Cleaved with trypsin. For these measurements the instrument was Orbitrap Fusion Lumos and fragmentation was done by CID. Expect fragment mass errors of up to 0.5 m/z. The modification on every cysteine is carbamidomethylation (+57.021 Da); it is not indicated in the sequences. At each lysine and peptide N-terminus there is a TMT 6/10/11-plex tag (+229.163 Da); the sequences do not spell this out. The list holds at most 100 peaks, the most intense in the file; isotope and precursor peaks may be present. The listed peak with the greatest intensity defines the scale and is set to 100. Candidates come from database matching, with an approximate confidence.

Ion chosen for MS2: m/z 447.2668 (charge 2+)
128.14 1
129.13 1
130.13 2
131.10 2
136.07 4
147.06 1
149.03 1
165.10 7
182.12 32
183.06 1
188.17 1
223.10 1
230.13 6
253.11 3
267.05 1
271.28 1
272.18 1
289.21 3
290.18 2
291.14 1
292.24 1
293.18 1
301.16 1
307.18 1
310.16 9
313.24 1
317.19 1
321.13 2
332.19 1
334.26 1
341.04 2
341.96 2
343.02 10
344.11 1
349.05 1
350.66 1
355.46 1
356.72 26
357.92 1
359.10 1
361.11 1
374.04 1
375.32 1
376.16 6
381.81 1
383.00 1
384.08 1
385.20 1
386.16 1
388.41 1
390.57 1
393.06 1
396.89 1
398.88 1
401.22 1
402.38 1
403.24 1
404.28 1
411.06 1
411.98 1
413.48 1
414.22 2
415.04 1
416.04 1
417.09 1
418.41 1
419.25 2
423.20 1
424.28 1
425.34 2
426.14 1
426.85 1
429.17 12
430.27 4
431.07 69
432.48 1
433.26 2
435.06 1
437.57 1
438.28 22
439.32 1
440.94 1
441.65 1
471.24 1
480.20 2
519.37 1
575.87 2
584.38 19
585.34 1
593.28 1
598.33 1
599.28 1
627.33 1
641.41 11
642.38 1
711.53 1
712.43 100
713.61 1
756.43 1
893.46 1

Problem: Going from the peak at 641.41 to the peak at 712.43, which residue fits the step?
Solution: Observed 71.02, residue mass 71.04, matched to alanine (A).

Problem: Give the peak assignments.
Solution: 182.12 (y1 +Y), 253.11 (y2 +A), 310.16 (y3 +G), 584.38 (b4), 641.41 (b5 +G), 712.43 (b6 +A), 165.10 (y1-17), 438.28 (prec-18(2+)), 136.07 (immonium Y), 585.34 (b4 iso1), 642.38 (b5 iso1), 713.61 (b6 iso1)

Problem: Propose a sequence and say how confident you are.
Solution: AIGIGAY (confidence 0.99)

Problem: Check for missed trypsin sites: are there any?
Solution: None present.

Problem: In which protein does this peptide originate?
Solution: Acetyl-CoA carboxylase 1 (Acaca, P11497), residues 1823 to 1829; it is shared, with other genes numbering 2.

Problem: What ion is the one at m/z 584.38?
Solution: At m/z 584.38 the ion is b4, which denotes the first 4 residues (AIGI), charge 1+.